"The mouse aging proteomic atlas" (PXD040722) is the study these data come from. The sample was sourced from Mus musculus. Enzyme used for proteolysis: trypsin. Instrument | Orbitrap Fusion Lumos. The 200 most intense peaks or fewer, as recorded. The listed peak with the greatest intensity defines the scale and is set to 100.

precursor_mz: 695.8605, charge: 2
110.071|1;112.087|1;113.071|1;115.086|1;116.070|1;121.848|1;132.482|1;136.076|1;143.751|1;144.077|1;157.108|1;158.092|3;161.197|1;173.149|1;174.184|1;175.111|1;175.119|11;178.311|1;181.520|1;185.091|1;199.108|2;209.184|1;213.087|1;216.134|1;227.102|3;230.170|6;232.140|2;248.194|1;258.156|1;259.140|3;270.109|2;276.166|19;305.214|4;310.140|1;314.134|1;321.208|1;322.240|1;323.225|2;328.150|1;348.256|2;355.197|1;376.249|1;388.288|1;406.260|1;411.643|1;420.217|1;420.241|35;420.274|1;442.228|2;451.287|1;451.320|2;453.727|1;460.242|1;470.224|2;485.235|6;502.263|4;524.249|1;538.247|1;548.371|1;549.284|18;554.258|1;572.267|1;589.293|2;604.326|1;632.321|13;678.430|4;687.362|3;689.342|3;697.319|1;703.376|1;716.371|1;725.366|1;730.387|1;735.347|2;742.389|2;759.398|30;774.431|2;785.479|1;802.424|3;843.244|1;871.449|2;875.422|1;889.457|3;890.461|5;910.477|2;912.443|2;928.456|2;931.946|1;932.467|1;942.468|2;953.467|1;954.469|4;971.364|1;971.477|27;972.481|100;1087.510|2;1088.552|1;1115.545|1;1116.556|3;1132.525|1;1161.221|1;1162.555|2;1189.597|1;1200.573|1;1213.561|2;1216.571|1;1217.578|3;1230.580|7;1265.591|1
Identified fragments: 420.241 is b1; 759.398 is y7; 971.477 is y9; 276.166 is y2; 632.321 is b3; 175.119 is y1; 485.235 is y4-NH3; 305.214 is cleaved tag; 502.263 is y4; 259.140 is y2-NH3; 802.424 is b5; 158.092 is y1-NH3; 689.342 is b4; 227.102 is int. PE; 889.457 is b6; 589.293 is y5; 270.109 is int. PN(deam)G; 470.224 is int. PN(deam)GLS; 871.449 is b6-H2O; 199.108 is int. PE-CO; 774.431 is a5; 604.326 is a3; 572.267 is y5-NH3; 328.150 is int. PET; 953.467 is y9-H2O; 310.140 is int. PET-H2O; 1115.545 is b8; 213.087 is int. PN(deam); 355.197 is int. GLSP; 185.091 is int. SP; 157.108 is y1-H2O; 112.087 is imm. R-NH3; 314.134 is int. SPE; 258.156 is y2-H2O
Proposed sequence: (tmtpro)-DPN(deam)GLSPETR [99%]
Mods: a TMTpro tag on the N-terminus and deamidation on N3; Chemical formula: C52[13C]7H96N14[15N]2O22; Monoisotopic mass: 1389.7061 Da; Precursor mass error: +0.3 ppm; Share of listed intensity explained: 46%; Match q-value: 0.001; Observed mass: 1389.706 Da; Residues whose order the peaks leave open: P2-N3, P7-E8